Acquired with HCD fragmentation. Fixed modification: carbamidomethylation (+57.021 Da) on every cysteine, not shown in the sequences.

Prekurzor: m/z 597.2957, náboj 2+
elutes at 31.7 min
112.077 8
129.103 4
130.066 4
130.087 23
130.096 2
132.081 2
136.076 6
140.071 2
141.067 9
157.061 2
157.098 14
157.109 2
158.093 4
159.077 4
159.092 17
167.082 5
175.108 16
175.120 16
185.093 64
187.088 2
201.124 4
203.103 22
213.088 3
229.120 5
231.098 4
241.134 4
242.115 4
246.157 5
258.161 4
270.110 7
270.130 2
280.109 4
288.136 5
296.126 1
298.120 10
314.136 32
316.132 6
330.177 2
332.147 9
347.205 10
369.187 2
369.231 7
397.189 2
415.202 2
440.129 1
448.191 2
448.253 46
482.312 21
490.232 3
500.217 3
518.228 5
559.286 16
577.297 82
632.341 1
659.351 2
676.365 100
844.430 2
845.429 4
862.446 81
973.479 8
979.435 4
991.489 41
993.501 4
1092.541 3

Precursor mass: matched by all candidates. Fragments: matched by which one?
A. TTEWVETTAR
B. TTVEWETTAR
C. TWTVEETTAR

Choose A, TTEWVETTAR.

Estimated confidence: confident
Marked peaks:
175.12,y(1)
246.16,y(2)
347.21,y(3)
448.25,y(4)
577.30,y(5)
676.37,y(6)
862.45,y(7)
991.49,y(8)
1092.54,y(9)
203.10,b(2)
332.15,b(3)
518.23,b(4)
157.11,y(1)-H2O
158.09,y(1)-NH3
330.18,y(3)-NH3
559.29,y(5)-H2O
844.43,y(7)-H2O
973.48,y(8)-H2O
185.09,b(2)-H2O
314.14,b(3)-H2O
500.22,b(4)-H2O
175.11,a(2)
490.23,a(4)
201.12,int. VE-CO
213.09,int. TE-H2O
229.12,int. VE
231.10,int. TE
288.14,int. EW-CO
298.12,int. EW-H2O
316.13,int. EW
397.19,int. EWV-H2O
415.20,int. EWV
159.09,imm W